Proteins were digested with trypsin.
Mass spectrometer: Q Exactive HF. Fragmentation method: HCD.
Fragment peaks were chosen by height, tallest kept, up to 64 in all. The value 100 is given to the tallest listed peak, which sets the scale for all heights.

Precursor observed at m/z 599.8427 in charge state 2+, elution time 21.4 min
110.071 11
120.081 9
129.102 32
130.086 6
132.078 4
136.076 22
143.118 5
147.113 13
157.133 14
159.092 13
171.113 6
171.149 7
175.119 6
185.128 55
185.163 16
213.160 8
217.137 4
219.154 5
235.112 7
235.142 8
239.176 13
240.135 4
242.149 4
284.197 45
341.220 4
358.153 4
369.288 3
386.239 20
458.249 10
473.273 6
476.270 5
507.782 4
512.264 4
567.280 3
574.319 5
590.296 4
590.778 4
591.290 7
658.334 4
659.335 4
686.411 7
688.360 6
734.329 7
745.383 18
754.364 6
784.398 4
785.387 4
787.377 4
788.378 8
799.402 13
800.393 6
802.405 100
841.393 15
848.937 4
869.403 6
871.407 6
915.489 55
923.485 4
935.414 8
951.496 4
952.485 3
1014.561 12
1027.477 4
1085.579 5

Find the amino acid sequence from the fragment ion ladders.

At charge 2+, a precursor m/z of 599.8427 gives a neutral mass of 1197.671 Da.

The y series goes from the C-terminus, and its starting value is water plus a proton (19.018):
y1 147.113: +128.095 = K
y ion 386.239: +239.126 = an unresolved gap
y ion 473.273: +87.034 = S
y ion 574.319: +101.046 = T
y ion 688.360: +114.041 = N
y ion 745.383: +57.023 = G
y ion 802.405: +57.022 = G
y ion 915.489: +113.084 = L/I
y ion 1014.561: +99.072 = V
From the final y ion to the full peptide (MH+): 184.12 = possibly A + L/I

From the N-terminus, the b series, with one proton (1.007) as its origin:
b2 185.128: +184.121 = possibly A + L/I
b3 284.197: +99.069 = V

Putting the steps together: {184.121}VLGGNTS{239.126}K. This is not a full sequence. L stands for leucine or isoleucine, which have the same mass.

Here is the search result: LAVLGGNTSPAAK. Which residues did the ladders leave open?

- LA: calculated 184.121, observed 184.121
- PAA: calculated 239.127, observed 239.126
The whole peptide comes to 1197.672 Da, against 1197.671 measured.

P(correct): 99%
Assigned peaks: 129.102 -> y1-H2O+, 130.086 -> y1-NH3+, 143.118 -> internal AV-CO, 147.113 -> y1+, 157.133 -> a2+, 171.113 -> internal AV, 185.128 -> b2+, 185.163 -> internal VL-CO, 213.160 -> internal VL, 240.135 -> internal PAA, 284.197 -> b3+, 341.220 -> internal AVLG, 386.239 -> y4+, 458.249 -> y10++, 473.273 -> y5+, 507.782 -> y11++, 574.319 -> y6+, 688.360 -> y7+, 745.383 -> y8+, 784.398 -> y9-H2O+, 802.405 -> y9+, 915.489 -> y10+, 1014.561 -> y11+